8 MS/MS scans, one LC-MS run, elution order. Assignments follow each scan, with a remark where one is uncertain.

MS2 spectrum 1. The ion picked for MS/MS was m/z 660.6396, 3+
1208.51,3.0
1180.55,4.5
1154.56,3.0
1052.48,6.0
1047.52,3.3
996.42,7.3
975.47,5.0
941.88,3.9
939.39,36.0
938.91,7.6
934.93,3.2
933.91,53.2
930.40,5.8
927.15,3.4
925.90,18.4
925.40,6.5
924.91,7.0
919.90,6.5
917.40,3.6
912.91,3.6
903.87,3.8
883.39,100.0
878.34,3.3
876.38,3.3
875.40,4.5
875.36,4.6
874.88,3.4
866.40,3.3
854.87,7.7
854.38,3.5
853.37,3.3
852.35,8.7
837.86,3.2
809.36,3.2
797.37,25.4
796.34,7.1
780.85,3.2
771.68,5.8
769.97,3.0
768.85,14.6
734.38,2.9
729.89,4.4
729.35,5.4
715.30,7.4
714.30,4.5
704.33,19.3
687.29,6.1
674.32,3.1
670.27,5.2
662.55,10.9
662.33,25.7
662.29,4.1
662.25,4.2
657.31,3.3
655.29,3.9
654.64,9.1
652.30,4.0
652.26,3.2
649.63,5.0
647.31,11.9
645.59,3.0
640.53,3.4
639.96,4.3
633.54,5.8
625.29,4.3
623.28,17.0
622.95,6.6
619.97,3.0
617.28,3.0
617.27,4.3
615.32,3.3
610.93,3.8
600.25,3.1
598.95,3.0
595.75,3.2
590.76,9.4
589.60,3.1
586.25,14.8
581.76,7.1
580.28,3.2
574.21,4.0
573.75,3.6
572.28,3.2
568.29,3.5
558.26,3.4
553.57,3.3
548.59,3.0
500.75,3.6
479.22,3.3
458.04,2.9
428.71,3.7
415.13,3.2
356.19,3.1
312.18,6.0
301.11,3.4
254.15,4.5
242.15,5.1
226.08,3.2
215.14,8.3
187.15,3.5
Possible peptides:
#1 LSGDAENLQISHEC[Carbamidomethyl]NHR	0.99
Formula: C79H126N28O30S
Backbone bonds with an ion: 11 of 16
Peaks accounted for:
312.18,y2
356.19,internal NLQ
581.76,y9-18(2+)
586.25,y4
590.76,y9(2+)
622.95,y16(3+)
647.31,y10(2+)
654.64,precursor-18(3+)
670.27,b7-17
687.29,b7
704.33,y11(2+)
715.30,y5
768.85,y12(2+)
852.35,y6
853.37,y14-17(2+)
924.91,y16-18(2+)
925.40,y16-17(2+)
933.91,y16(2+)
939.39,y7
1052.48,y8

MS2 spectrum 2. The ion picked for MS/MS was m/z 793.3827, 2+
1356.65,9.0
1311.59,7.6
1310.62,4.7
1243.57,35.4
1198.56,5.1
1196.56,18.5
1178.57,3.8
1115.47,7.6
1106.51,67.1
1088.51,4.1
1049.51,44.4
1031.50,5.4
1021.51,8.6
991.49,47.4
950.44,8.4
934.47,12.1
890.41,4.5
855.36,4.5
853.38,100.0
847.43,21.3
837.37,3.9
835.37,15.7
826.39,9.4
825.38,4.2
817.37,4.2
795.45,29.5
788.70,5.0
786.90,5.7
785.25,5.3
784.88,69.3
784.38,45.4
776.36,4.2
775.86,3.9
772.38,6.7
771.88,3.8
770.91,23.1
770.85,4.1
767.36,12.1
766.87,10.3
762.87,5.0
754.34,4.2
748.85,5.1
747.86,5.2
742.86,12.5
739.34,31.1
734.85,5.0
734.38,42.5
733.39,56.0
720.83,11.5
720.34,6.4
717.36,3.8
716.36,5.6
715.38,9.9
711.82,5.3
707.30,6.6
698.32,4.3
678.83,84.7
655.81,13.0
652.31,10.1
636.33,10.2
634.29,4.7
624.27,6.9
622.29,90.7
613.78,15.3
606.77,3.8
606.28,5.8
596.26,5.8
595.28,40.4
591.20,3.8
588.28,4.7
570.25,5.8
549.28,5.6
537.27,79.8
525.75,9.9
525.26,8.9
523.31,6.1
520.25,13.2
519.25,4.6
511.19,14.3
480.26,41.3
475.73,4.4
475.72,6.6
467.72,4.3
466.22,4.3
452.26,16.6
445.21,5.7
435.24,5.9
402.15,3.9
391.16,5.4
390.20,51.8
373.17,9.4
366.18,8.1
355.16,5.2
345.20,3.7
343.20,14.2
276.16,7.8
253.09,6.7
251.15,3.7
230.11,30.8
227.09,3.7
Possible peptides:
#1 LAASHDEEQSTNKR	0.30
Peaks accounted for:
230.11,internal AAS
253.09,internal HD
343.20,b4
452.26,a5
480.26,b5
595.28,b6
613.78,y10-17(2+)
622.29,y10(2+)
715.38,y6-18
716.36,y6-17
733.39,y6
784.38,precursor-18(2+)
784.88,precursor-17(2+)
825.38,a8
835.37,b8-18
853.38,b8
991.49,y8
1088.51,y9-18
1106.51,y9
1243.57,y10

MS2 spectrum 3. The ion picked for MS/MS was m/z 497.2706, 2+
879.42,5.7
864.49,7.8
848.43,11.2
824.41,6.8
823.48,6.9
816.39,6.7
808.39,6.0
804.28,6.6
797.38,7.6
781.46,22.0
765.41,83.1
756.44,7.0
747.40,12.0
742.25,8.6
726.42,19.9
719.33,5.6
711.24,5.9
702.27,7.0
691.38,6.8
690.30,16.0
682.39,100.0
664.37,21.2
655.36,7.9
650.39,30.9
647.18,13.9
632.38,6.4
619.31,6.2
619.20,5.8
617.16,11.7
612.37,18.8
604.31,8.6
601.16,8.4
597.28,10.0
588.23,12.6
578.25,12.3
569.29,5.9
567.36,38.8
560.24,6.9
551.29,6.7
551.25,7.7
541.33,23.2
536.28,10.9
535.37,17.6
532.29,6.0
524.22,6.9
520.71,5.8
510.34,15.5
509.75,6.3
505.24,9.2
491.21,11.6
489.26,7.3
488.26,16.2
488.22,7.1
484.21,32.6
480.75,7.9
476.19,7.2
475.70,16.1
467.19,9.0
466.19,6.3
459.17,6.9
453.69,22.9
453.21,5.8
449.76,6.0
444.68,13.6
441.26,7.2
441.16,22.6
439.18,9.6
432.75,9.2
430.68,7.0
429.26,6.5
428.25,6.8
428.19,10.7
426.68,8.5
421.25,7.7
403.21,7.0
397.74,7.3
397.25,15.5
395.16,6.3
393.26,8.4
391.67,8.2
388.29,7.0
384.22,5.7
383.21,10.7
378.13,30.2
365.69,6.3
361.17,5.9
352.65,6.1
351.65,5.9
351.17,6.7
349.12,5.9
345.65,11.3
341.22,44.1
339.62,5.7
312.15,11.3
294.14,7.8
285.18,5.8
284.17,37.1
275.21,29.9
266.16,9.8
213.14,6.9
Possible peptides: no confident match

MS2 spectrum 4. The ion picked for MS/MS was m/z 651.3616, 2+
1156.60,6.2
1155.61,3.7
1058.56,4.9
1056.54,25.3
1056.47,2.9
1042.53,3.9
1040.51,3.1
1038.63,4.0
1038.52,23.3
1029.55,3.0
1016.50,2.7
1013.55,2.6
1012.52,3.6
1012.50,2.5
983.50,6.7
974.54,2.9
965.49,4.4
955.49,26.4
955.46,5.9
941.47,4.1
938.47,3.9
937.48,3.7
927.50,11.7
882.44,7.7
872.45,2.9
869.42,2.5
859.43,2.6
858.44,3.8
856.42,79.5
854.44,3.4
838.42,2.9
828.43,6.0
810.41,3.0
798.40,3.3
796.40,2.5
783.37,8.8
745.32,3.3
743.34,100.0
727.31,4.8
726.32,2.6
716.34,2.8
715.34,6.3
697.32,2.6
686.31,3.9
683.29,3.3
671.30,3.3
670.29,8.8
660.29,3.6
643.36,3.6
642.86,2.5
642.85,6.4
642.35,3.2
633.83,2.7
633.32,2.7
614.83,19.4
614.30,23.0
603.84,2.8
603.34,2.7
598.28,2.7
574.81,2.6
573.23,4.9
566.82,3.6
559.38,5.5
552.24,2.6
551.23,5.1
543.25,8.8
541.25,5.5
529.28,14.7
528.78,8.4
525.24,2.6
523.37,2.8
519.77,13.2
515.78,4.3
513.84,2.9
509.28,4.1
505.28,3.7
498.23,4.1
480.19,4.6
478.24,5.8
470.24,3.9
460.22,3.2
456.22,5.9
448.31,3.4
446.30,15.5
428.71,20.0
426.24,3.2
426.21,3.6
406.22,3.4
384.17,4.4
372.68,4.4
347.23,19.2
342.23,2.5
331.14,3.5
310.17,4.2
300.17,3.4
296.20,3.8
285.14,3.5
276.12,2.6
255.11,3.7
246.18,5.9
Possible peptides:
#1 SC[Carbamidomethyl]PVVAELVSIK	0.45
Peaks accounted for:
296.20,internal PVV
347.23,y3
446.30,y4
525.24,b5-18
543.25,b5
559.38,y5
614.30,b6
642.35,precursor-18(2+)
642.85,precursor-17(2+)
715.34,a7
743.34,b7
828.43,a8
838.42,b8-18
856.42,b8
927.50,a9
937.48,b9-18
955.49,b9
1042.53,b10
1155.61,b11

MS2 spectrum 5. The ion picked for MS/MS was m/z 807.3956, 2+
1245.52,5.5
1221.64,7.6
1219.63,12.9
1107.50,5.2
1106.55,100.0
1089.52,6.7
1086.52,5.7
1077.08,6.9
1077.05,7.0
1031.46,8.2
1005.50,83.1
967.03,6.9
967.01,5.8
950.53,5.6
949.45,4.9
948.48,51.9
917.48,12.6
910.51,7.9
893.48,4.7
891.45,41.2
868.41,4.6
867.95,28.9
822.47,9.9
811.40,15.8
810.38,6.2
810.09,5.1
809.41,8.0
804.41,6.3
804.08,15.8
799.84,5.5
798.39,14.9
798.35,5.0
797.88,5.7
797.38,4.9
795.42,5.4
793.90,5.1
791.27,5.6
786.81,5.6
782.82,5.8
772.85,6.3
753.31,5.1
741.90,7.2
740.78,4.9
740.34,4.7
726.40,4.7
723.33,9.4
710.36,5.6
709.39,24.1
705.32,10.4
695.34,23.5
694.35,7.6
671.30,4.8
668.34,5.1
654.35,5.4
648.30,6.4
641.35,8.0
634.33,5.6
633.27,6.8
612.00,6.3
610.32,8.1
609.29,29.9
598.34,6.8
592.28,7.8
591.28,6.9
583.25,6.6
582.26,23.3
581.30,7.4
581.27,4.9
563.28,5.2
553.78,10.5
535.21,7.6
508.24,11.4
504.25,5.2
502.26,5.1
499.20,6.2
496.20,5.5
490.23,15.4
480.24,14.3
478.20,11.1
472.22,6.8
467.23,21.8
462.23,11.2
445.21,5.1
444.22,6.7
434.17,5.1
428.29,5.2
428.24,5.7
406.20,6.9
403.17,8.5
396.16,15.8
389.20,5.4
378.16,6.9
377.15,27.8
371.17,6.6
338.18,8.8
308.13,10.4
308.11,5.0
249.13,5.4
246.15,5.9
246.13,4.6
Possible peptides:
#1 SFTATTTTPPTMTTR	0.35
#2 YGSSLPKLNTM[Oxidation]AC[Carbamidomethyl]R	0.10
Peaks accounted for (top candidate):
444.22,y8-17(2+)
480.24,a5
490.23,b5-18
508.24,b5
553.78,y10(2+)
581.30,a6
591.28,b6-18
592.28,y5-17
609.29,b6
798.39,precursor-18(2+)
811.40,b8
1005.50,b10
1089.52,y10-17
1106.55,b11

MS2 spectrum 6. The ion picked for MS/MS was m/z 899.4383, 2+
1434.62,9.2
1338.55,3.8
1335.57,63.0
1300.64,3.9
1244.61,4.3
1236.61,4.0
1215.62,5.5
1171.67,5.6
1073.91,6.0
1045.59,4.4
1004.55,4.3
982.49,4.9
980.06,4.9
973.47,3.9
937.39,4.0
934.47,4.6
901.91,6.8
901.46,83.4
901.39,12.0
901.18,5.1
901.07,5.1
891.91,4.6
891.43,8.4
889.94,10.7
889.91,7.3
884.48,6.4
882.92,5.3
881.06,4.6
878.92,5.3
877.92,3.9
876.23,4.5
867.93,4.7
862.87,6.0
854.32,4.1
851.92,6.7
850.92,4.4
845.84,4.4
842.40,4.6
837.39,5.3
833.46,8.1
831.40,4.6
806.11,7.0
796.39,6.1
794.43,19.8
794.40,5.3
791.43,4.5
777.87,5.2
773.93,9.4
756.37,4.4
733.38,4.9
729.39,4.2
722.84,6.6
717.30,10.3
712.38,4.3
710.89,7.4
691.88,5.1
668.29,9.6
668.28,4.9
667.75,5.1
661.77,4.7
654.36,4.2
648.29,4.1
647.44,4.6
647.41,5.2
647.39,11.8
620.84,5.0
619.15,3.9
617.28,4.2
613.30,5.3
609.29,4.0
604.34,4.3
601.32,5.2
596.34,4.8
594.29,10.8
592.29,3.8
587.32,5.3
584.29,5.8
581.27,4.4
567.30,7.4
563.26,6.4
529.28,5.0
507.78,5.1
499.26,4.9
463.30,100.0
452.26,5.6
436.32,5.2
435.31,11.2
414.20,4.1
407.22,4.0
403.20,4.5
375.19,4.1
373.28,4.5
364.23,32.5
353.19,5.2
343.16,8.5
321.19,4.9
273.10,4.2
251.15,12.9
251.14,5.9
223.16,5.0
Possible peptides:
#1 HIIVPGTDLC[Carbamidomethyl]EIC[Carbamidomethyl]DR	0.30
Peaks accounted for:
223.16,a2
251.15,b2
364.23,b3
435.31,a4
463.30,b4
563.26,y4
668.29,y11(2+)
833.46,b8
1335.57,y11
1434.62,y12

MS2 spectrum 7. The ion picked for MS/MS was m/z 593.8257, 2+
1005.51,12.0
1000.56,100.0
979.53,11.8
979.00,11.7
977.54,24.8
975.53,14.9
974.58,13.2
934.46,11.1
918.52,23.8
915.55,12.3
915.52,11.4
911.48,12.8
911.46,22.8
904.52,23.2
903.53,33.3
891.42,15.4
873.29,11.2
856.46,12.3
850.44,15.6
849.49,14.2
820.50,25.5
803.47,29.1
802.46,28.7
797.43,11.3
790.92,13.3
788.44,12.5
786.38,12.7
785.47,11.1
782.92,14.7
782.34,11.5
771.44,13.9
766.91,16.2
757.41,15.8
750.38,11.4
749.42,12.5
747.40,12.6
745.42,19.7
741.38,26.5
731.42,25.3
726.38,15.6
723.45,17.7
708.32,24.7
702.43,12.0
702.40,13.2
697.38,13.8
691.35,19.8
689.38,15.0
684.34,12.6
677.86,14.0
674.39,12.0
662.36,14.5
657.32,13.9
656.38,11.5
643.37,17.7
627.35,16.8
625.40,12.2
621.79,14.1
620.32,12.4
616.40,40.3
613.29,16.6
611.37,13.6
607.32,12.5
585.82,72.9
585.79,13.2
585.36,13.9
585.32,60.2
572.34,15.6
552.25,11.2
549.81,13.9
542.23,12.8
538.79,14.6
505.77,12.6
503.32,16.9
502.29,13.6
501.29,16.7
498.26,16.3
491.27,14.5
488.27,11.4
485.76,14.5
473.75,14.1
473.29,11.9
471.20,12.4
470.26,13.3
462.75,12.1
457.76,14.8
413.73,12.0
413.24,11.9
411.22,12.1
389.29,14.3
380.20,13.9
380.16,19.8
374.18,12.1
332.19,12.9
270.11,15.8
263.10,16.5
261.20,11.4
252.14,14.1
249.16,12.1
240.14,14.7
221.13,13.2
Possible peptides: no reliable match

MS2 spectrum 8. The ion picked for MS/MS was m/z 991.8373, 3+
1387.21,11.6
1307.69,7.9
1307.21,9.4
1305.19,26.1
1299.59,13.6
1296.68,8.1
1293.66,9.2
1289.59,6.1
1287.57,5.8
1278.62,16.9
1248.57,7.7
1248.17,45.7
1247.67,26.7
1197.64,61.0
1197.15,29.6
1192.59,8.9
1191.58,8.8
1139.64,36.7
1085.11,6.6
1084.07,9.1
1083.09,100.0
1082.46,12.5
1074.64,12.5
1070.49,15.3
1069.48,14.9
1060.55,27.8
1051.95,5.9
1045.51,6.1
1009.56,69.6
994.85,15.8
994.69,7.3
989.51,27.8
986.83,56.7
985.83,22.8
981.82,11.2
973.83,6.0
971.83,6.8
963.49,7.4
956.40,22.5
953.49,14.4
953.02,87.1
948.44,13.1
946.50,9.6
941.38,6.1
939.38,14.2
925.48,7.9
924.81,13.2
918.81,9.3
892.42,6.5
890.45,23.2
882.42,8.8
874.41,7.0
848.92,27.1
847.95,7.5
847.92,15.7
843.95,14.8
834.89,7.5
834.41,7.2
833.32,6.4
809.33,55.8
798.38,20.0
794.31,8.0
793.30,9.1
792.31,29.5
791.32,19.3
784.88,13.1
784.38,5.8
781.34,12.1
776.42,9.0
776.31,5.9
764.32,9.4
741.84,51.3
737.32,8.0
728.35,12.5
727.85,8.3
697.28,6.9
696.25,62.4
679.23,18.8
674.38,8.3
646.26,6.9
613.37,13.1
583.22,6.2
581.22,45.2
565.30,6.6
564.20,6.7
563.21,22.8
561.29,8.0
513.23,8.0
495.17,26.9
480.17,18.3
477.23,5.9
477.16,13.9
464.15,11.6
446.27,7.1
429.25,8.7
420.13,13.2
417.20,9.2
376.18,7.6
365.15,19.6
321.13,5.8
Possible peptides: none found

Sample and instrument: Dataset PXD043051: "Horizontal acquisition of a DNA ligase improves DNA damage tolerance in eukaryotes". The sample was prepared from Adineta vaga. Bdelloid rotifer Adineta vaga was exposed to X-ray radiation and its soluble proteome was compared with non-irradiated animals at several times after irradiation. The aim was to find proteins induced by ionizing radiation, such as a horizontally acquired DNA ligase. Conditions of this sample: material: whole animal soluble protein extract. Proteins were subjected to digestion with trypsin. Analysis was carried out on timsTOF Pro.